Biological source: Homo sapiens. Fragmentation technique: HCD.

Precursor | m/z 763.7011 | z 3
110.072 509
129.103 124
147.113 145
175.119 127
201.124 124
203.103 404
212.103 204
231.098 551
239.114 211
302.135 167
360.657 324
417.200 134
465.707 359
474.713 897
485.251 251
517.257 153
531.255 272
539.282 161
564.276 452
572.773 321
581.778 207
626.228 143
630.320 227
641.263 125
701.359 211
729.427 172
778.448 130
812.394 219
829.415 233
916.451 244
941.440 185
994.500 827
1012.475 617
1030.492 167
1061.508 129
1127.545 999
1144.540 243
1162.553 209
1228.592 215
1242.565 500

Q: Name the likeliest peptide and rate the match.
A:
- HTSEGAHLDITPNSGAAGNSAGPK - secure

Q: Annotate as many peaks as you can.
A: H immonium at 110.072, y1-H2O at 129.103, y1 at 147.113, int PN at 212.103, b2 at 239.114, b7++ at 360.657, b8++ at 417.200, b9-H2O++ at 465.707, b9++ at 474.713, b10++ at 531.255, y13++ at 564.276, b11-H2O++ at 572.773, b11++ at 581.778, y7 at 630.320, y8 at 701.359, y10-NH3 at 812.394, y10 at 829.415, y11 at 916.451, y12-H2O at 1012.475, y12 at 1030.492, b10 at 1061.508, y13 at 1127.545, b11-H2O at 1144.540, b11 at 1162.553, y14 at 1228.592